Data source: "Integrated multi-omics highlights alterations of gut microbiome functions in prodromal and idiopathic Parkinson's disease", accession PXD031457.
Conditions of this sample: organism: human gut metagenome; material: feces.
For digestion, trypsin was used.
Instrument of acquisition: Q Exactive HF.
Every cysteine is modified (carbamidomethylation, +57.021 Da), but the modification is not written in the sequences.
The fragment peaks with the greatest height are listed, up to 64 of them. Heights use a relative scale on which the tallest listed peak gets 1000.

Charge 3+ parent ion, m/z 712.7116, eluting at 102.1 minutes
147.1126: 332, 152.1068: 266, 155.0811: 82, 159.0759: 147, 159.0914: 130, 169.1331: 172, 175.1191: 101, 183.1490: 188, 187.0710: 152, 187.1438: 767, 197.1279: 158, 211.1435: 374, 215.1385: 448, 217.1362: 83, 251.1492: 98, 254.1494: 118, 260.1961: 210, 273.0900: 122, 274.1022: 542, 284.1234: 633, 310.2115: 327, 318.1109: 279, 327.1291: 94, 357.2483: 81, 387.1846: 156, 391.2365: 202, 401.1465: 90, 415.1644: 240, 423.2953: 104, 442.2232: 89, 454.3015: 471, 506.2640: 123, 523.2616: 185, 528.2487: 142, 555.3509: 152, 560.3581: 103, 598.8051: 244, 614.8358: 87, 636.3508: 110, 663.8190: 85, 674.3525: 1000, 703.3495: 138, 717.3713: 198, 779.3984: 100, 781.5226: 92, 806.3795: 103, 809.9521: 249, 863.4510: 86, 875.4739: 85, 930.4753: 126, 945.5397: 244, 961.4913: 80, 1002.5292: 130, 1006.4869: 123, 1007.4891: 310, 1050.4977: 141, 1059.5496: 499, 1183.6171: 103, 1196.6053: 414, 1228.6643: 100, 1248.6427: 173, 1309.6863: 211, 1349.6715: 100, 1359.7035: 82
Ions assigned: {"147.1126": "y1 +K", "260.1961": "y2 +I", "391.2365": "y3 +M", "506.2640": "y4 +D", "674.3525": "y6 +PA", "1002.5292": "y10", "1059.5496": "y11 +G", "1196.6053": "y12 +H", "598.8051": "y12 2+", "1309.6863": "y13 +L", "809.9521": "y16 2+ +PLV", "875.4739": "y17 2+ +M", "961.4913": "y19 2+ +GD", "215.1385": "b2 +LT", "387.1846": "b4 +GD", "1349.6715": "b14", "197.1279": "b2-H2O", "254.1494": "b3-H2O", "187.1438": "a2", "159.0759": "int TG", "183.1490": "int PL-CO", "187.0710": "int AD", "211.1435": "int PL", "251.1492": "int LH", "274.1022": "int TGD", "284.1234": "int PAD", "310.2115": "int PLV", "318.1109": "int ADM", "401.1465": "int GDMP", "415.1644": "int PADM", "423.2953": "int PLVL", "528.2487": "int PADMI", "560.3581": "int PLVLH"}
Peptide matches:
1. LTGDMPLVLHGGTGIPADMIK [0.99]
PTMs: none
Formula: C94H158N24O28S2
Calculated mass: 2135.1119 Da
Error: +0.5 ppm
Matched intensity: 67%
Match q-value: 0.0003
Neutral mass: 2135.113 Da
Residues whose order the peaks leave open: L1-T2, G3-D4, P6-V8, G12-G14, P16-A17